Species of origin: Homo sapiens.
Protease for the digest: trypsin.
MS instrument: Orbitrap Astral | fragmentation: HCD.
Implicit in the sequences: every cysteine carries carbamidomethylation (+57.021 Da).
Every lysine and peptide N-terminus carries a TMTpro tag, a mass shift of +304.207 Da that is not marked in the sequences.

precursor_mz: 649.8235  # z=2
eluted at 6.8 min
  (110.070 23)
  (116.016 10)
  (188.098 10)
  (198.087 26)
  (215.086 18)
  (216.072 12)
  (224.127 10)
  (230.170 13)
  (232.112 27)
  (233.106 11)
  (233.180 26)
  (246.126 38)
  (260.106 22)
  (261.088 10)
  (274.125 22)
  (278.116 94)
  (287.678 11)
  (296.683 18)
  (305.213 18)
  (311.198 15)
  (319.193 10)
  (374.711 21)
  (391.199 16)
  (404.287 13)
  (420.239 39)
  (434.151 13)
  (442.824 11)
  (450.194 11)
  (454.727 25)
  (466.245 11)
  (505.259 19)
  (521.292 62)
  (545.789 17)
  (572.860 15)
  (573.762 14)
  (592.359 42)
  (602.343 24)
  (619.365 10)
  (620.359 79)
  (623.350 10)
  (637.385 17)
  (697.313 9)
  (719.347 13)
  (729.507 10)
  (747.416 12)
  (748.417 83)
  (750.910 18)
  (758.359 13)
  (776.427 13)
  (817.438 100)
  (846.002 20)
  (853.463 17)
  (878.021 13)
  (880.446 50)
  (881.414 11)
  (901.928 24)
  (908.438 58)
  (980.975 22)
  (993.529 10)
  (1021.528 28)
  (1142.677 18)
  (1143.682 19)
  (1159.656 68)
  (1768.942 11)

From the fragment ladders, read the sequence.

The precursor ion (m/z 649.8235, charge 2+) has a neutral mass of 1297.632 Da.

Reading the b ions from the N-terminus, with a proton (1.007) as the start:
b1 420.239: +419.232 = D with the terminal +304.21
b2 521.292: +101.053 = T
b3 620.359: +99.067 = V
b4 748.417: +128.058 = Q
b5 908.438: +160.021 = C(+57.02)
b6 1021.528: +113.090 = L/I
MH+ minus water minus the last b ion: 259.10 = possibly C(+57.02) + V, or M + Q (order not shown)

These singly charged ions give only part of the sequence: DTVQCL[259.10]. Any L could be I.

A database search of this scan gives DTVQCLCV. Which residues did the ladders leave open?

Gap 259.10 -> C[+57.0215]V (259.099)
Peptide mass: 1297.633 Da (calculated).

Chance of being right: 99%
Interpreted peaks:
278.116  y2
391.199  y3
420.239  b1
521.292  b2
620.359  b3
748.417  b4
908.438  b5
1021.528  b6
260.106  y2-H2O
602.343  b3-H2O
592.359  a3
880.446  a5
993.529  a6
434.151  int. CLC
305.213  cleaved tag